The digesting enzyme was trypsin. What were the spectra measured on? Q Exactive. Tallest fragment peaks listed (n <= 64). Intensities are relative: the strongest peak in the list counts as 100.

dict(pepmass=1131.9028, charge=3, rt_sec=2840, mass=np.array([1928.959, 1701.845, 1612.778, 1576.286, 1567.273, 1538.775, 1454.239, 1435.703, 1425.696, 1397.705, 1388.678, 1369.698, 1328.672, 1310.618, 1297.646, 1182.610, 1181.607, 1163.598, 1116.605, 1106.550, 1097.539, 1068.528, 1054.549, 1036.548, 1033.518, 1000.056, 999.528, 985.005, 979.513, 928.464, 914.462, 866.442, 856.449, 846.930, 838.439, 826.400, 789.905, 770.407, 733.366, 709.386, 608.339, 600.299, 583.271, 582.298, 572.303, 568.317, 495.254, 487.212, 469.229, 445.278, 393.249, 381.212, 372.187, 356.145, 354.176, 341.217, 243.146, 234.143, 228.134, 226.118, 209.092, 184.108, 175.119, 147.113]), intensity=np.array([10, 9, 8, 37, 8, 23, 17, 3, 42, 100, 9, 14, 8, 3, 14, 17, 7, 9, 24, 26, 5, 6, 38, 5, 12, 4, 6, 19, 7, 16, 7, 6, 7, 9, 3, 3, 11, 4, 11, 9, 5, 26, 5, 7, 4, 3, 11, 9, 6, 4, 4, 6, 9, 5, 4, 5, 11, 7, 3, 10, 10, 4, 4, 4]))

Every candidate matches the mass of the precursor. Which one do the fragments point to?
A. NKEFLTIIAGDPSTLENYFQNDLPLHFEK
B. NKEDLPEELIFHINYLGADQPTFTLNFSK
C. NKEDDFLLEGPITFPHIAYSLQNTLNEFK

Candidate B.

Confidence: confident, 99%
Fragment ions:
| m/z | ion |
|---|---|
| 147.113 | y1 |
| 226.118 | b2-NH3 |
| 228.134 | IN internal |
| 234.143 | y2 |
| 243.146 | b2 |
| 354.176 | b3-H2O |
| 356.145 | PEE internal |
| 372.187 | b3 |
| 381.212 | y3 |
| 469.229 | LPEE internal |
| 487.212 | b4 |
| 495.254 | y4 |
| 572.303 | a5 |
| 583.271 | b5-NH3 |
| 600.299 | b5 |
| 608.339 | y5 |
| 709.386 | y6 |
| 733.366 | b12^2+ |
| 789.905 | b13^2+ |
| 826.400 | b7 |
| 838.439 | y7-H2O |
| 846.930 | b14^2+ |
| 856.449 | y7 |
| 928.464 | b15^2+ |
| 985.005 | b16^2+ |
| 1033.518 | y18^2+ |
| 1036.548 | y9-H2O |
| 1054.549 | y9 |
| 1068.528 | b9 |
| 1097.539 | b19-H2O^2+ |
| 1106.550 | b19^2+ |
| 1163.598 | y20^2+ |
| 1181.607 | b10 |
| 1182.610 | y10 |
| 1297.646 | y11 |
| 1328.672 | b11 |
| 1388.678 | y24-H2O^2+ |
| 1397.705 | y24^2+ |
| 1425.696 | y13 |
| 1454.239 | y25^2+ |
| 1538.775 | y14 |
| 1567.273 | y27-H2O^2+ |
| 1576.286 | y27^2+ |
| 1701.845 | y15 |
| 1928.959 | y17 |